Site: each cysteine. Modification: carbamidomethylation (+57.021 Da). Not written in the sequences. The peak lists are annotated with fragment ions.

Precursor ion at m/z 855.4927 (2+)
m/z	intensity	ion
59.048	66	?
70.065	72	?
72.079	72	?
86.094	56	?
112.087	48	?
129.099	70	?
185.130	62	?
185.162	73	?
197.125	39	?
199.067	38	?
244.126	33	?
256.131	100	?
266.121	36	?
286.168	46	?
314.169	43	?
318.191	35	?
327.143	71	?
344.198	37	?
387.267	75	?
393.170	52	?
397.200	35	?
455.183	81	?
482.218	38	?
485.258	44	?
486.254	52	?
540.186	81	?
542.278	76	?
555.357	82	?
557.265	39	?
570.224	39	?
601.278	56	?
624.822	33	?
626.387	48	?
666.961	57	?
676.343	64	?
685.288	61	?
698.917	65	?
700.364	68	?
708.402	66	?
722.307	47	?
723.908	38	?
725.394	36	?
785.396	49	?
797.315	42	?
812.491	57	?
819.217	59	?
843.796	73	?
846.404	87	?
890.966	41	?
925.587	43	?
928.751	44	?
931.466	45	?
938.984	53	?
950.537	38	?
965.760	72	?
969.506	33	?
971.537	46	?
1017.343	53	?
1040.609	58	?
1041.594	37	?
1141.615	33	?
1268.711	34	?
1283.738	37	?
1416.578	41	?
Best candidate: no reliable match
Precursor neutral mass: 1708.971 Da

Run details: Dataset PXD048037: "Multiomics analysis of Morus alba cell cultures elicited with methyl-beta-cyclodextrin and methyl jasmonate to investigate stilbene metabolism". The sample comes from Morus alba. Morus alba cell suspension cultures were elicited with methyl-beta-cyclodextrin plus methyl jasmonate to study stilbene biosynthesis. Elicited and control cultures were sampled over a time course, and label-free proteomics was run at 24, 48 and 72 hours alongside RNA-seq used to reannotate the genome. Sample conditions: material: suspension culture cells; extract: total protein, phenol extraction, tryptic digest. Proteolytic enzyme: trypsin. Peptides were fragmented with CID and the spectra were recorded on 6550 iFunnel Q-TOF LC/MS.